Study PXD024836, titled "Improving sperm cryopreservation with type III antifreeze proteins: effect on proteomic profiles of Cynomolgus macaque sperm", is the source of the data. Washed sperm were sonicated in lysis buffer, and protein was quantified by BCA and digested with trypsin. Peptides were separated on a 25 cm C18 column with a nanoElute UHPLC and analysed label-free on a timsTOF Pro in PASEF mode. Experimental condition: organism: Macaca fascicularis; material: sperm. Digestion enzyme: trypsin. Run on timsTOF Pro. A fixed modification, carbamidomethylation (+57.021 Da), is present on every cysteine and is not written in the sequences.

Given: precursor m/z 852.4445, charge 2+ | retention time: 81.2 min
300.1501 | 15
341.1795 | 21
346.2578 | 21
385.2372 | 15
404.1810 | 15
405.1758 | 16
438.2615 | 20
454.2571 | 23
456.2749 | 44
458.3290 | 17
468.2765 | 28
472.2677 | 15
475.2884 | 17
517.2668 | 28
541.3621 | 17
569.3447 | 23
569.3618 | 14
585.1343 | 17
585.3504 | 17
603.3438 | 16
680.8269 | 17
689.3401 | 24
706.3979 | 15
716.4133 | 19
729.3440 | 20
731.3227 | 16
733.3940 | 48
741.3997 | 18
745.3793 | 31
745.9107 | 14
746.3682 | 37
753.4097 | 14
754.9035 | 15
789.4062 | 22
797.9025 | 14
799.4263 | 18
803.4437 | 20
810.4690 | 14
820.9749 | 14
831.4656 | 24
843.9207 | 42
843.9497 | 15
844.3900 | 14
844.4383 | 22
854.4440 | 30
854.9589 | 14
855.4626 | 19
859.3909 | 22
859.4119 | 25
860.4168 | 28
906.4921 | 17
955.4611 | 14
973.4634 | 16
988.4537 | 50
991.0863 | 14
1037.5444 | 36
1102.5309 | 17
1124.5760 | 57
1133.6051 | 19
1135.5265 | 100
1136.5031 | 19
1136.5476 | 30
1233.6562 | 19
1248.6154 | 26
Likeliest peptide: TLLQIFEDNLLNDR (secure)
Modified residues: none | Molecular formula: C75H122N20O25 | Calculated mass: 1702.8890 Da | Precursor mass error: -8.5 ppm | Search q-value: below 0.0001 | Measured neutral mass: 1702.874 Da | Residues whose order the peaks leave open: T1-L2, L3-Q4, D8-L10, N12-R14
Marked peaks:
- 404.1810: y3
- 517.2668: y4
- 859.4119: y7
- 988.4537: y8
- 1135.5265: y9
- 1248.6154: y10
- 745.3793: y12^2+
- 456.2749: b4
- 569.3618: b5
- 716.4133: b6
- 438.2615: b4-H2O
- 541.3621: a5
- 843.9497: parent-NH3^2+
- 860.4168: y7 iso1